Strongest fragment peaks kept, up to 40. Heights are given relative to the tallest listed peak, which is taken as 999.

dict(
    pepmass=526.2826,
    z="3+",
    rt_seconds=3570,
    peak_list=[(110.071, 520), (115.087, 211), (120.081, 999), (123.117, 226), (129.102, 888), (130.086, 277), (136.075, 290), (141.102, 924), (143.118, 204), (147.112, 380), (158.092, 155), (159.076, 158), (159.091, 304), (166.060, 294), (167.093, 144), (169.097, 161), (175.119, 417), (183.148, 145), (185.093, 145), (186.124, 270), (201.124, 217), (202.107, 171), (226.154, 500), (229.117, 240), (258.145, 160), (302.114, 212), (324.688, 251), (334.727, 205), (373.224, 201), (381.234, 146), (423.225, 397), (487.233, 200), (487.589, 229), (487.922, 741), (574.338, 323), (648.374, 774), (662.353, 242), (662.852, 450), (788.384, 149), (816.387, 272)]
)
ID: [Carbamidomethyl]-KWDLSELPKFEK
Reliability: 0.45
Next best: K[Carbamidomethyl]WDLSELPKFEK - 0.25; anything else - 0.30
Precursor neutral mass: 1575.826 Da
What each peak is, assuming the first: 120.081: imm. F; 129.102: y1-H2O; 130.086: y1-NH3; 147.112: y1; 159.091: imm. W; 186.124: b1; 258.145: y2-H2O; 324.688: y5++; 373.224: int PKF; 381.234: y6++; 423.225: y3; 487.233: b3; 648.374: y5; 816.387: b6

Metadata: The sample is from Mus musculus. The sample: strain: C57BL/6; material: forebrain; time: postnatal day 0; genotype: Mettl14 conditional knockout (Nestin-Cre); treatment: Ythdf2 antibody pull-down; extract: co-immunoprecipitation, in-gel digest. Protease: trypsin. How were the spectra acquired? On Q Exactive Plus, using HCD.